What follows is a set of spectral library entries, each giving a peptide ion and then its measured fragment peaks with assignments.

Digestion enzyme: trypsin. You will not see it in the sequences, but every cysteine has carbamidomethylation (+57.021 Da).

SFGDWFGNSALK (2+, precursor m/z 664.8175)
[102.055]=13;
[120.081]=275 = imm F;
[129.102]=46 = y_1-H2O;
[130.065]=16;
[130.086]=46 = y_1-NH3;
[132.081]=17;
[136.076]=30;
[144.081]=25;
[147.113]=66 = y_1;
[159.092]=162 = imm W;
[162.091]=67;
[175.120]=13;
[205.097]=20 = internal FG;
[207.113]=999 = a_2;
[235.107]=229 = b_2;
[260.197]=44 = y_2;
[274.119]=37 = b_3-H2O;
[292.129]=63 = b_3;
[302.113]=17 = internal DW;
[306.159]=20;
[312.130]=18;
[313.116]=17;
[319.139]=22 = internal FGN;
[320.124]=47 = internal FGD;
[330.141]=17 = internal GNSA;
[331.234]=28 = y_3;
[341.124]=19;
[359.135]=28 = internal GDW;
[361.150]=13;
[407.155]=50 = b_4;
[418.267]=42 = y_4;
[478.209]=15;
[506.205]=14 = internal FGDW;
[532.311]=24 = y_5;
[565.236]=15 = a_5;
[575.225]=16 = b_5-H2O;
[589.331]=224 = y_6;
[593.235]=23 = b_5;
[736.398]=224 = y_7;
[897.507]=14;
[922.476]=116 = y_8;
[1037.502]=38 = y_9;
[1076.514]=13 = y_10-H2O;
[1094.525]=201 = y_10
Est. probability: 0.99